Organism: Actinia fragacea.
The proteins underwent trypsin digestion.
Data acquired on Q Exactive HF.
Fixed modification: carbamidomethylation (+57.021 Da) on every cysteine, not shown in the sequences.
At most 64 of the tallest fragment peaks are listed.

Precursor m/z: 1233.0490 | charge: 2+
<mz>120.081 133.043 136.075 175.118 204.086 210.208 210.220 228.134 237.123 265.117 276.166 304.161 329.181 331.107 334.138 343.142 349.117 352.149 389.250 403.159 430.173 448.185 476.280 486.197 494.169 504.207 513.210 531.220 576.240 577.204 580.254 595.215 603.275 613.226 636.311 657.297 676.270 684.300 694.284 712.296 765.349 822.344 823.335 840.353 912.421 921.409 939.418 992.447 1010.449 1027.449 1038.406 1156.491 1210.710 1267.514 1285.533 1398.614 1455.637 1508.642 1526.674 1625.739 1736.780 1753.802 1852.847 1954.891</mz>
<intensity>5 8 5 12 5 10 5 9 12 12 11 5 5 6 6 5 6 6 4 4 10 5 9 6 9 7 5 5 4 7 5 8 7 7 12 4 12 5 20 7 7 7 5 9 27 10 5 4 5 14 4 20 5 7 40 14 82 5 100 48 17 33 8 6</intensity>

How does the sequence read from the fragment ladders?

The precursor appears at m/z 1233.0490 with charge 2+; its neutral mass is 2464.083 Da.

y series read C-terminus first; origin at water plus a proton (19.018):
y1 175.118: +156.100 = R
y2 276.166: +101.048 = T
y3 389.250: +113.084 = L/I
y4 476.280: +87.030 = S
y5 636.311: +160.031 = C(+57.02)
y6 765.349: +129.038 = E
y7 912.421: +147.072 = F
y8 1027.449: +115.028 = D
y9 1156.491: +129.042 = E
y10 1285.533: +129.042 = E
y11 1398.614: +113.081 = L/I
y12 1455.637: +57.023 = G
y13 1526.674: +71.037 = A
y14 1625.739: +99.065 = V
y15 1753.802: +128.063 = Q
Taking the last y ion from MH+ leaves 711.29 = a gap, left open

b series read N-terminus first; origin at a proton (1.007):
b2 265.117: +264.110 = a gap that could be T + Y
b3 352.149: +87.032 = S
b5 613.226: +261.077 = a gap that could be C(+57.02) + T, or M(+15.99) + N
b6 712.296: +99.070 = V
b7 840.353: +128.057 = Q
b8 939.418: +99.065 = V
b9 1010.449: +71.031 = A

From these steps alone: {264.110}S{261.077}VQVAGLEEDFECSLTR. L stands for leucine or isoleucine, which have the same mass.

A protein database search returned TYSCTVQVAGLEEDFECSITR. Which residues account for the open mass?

The gap of 264.110 is TY, calculated 264.111.
The gap of 261.077 is C[+57.0215]T, calculated 261.078.
The peptide's calculated mass is 2464.089 Da.

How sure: near certain
Annotation: 120.081 -> immonium F, 133.043 -> immonium C(cam), 136.075 -> immonium Y, 175.118 -> y1, 228.134 -> int(VQ), 237.123 -> a2, 265.117 -> b2, 276.166 -> y2, 329.181 -> int(TVQ), 331.107 -> int(SCT-H2O), 334.138 -> b3-H2O, 349.117 -> int(SCT), 352.149 -> b3, 389.250 -> y3, 448.185 -> int(SCTV), 476.280 -> y4, 494.169 -> b4-H2O, 595.215 -> b5-H2O, 613.226 -> b5, 636.311 -> y5, 684.300 -> a6, 694.284 -> b6-H2O, 712.296 -> b6, 765.349 -> y6, 822.344 -> b7-H2O, 840.353 -> b7, 912.421 -> y7, 921.409 -> b8-H2O, 939.418 -> b8, 992.447 -> b9-H2O, 1010.449 -> b9, 1027.449 -> y8, 1156.491 -> y9, 1267.514 -> y10-H2O, 1285.533 -> y10, 1398.614 -> y11, 1455.637 -> y12, 1526.674 -> y13, 1625.739 -> y14, 1736.780 -> y15-NH3, 1753.802 -> y15